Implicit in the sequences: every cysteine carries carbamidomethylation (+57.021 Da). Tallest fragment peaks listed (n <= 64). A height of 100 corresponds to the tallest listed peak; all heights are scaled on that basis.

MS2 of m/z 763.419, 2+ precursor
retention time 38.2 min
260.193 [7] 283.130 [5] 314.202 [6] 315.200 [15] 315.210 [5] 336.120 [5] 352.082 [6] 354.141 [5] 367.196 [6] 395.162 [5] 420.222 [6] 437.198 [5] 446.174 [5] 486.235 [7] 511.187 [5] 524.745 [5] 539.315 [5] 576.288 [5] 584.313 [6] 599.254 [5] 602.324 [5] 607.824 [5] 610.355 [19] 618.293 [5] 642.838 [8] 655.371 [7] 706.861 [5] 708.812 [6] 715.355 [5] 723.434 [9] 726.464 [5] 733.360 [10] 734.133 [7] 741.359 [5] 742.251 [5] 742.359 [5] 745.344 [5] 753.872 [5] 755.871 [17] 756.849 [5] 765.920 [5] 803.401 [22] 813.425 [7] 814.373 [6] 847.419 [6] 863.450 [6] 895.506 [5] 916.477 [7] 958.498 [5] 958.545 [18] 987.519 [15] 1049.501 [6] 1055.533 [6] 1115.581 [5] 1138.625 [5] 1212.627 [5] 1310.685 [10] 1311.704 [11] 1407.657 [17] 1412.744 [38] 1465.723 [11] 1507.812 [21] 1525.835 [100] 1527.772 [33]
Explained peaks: 1115.581 (y10) | 1212.627 (y11) | 1311.704 (y12) | 1412.744 (y13) | 314.202 (b3) | 1525.835 (prec)
Best hit: ITVPLVQPVM(ox)AADR
Reliability: good, 90%
Mods: oxidation on M10
Calculated monoisotopic mass: 1524.8334 Da
Intensity explained: 26%
Cleavages seen: 4 of 13
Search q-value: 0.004
From protein: Polysaccharide secretin protein hfsD (hfsD, A0A0H3C9A5)
Position in protein: 86-99
Organism: Caulobacter vibrioides
Neutral mass: 1524.823 Da
Stretches of unproven order: L5-R14

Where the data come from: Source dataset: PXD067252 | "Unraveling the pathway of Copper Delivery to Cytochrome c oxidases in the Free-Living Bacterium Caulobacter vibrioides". Organism(s): Caulobacter vibrioides NA1000. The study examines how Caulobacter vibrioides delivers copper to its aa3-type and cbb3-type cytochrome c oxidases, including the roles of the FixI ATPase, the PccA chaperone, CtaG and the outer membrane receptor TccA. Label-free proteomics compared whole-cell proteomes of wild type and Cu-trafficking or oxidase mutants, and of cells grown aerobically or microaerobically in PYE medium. The sample: strain: NA1000; material: whole cells. For digestion, trypsin was used. The mass spectrometer used for acquisition was timsTOF Pro.